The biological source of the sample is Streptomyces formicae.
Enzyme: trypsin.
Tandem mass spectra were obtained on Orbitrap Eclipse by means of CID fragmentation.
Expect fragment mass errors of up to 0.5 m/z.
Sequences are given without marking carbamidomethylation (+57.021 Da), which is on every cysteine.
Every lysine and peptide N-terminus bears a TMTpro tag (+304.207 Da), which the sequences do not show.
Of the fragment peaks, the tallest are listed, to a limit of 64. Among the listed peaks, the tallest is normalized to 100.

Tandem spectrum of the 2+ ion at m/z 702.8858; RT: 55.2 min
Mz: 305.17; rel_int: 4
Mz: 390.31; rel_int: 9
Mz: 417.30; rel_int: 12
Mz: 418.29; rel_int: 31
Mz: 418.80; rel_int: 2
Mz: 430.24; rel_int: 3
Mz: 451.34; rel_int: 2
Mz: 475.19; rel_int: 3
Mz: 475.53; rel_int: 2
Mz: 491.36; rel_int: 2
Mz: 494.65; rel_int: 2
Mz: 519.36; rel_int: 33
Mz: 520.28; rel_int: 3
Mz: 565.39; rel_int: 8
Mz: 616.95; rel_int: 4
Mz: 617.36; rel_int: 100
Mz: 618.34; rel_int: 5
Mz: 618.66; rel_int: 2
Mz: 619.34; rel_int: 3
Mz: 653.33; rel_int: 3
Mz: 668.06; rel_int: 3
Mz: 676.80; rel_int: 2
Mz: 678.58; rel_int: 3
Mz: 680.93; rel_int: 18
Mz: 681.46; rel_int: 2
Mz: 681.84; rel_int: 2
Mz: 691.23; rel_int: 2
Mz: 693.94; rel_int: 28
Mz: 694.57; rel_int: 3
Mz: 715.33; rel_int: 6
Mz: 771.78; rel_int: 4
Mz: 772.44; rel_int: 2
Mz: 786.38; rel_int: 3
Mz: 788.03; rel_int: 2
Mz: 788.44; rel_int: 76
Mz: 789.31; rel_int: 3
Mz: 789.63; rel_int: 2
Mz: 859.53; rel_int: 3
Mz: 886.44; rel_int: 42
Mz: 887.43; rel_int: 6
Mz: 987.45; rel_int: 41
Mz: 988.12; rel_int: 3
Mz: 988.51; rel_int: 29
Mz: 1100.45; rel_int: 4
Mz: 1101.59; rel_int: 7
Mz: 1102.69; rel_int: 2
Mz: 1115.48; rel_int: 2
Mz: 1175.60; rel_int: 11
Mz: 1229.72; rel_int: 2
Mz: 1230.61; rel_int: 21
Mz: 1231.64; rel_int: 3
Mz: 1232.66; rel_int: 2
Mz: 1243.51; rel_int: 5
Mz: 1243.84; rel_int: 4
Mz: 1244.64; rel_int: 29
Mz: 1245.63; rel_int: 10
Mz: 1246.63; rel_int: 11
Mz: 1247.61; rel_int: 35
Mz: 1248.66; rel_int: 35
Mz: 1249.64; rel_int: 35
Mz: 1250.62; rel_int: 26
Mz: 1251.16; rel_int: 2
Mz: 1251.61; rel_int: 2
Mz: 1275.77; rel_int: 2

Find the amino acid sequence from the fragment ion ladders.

Given a precursor m/z of 702.8858 and a charge of 2+, the neutral mass equals 1403.757 Da.

y-ion ladder, read starting at the C-terminus, from H2O plus a proton (19.018):
y 417.30: +398.28 = a gap, not read here
y 617.36: +200.06 = possibly A + E, or L/I + S, or T + V (order not shown)
y 886.44: +269.08 = possibly L/I + R (order not shown)
y 987.45: +101.01 = T
From the end of the y ladder to the whole peptide (MH+): 417.31 = L/I with the terminal +304.21

From a start of one proton (1.007), the b ions read from the N-terminal end:
b1 418.29: +417.28 = L/I with the terminal +304.21
b2 519.36: +101.07 = T
b 788.44: +269.08 = possibly L/I + R (order not shown)
b 859.53: +71.09 = A
b 1101.59: +242.06 = possibly E + L/I, or N + Q (order not shown)
b 1230.61: +129.02 = E
Whole peptide (MH+, less water) minus the last b ion: 156.14 = R

Joining the ladders at b 859.53 and y 417.30: 128.94 = E
Joining the ladders at b 1101.59 and y 417.30: 113.12 = L/I

Sequence with mass gaps: LT{269.08}AELER. I and L are not distinguished.

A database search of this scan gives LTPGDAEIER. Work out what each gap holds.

PGD weighs 269.101, for the gap of 269.08.
The peptide's calculated mass is 1403.758 Da.

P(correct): 99%
Explained peaks: 417.30 is y3, 617.36 is y5, 886.44 is y8, 987.45 is y9, 418.29 is b1, 519.36 is b2, 788.44 is b5, 859.53 is b6, 1101.59 is b8, 1230.61 is b9, 715.33 is y6-NH3, 390.31 is a1, 491.36 is a2, 693.94 is p-H2O++, 520.28 is b2 isotope, 618.34 is y5 isotope, 887.43 is y8 isotope, 1102.69 is b8 isotope, 1231.64 is b9 isotope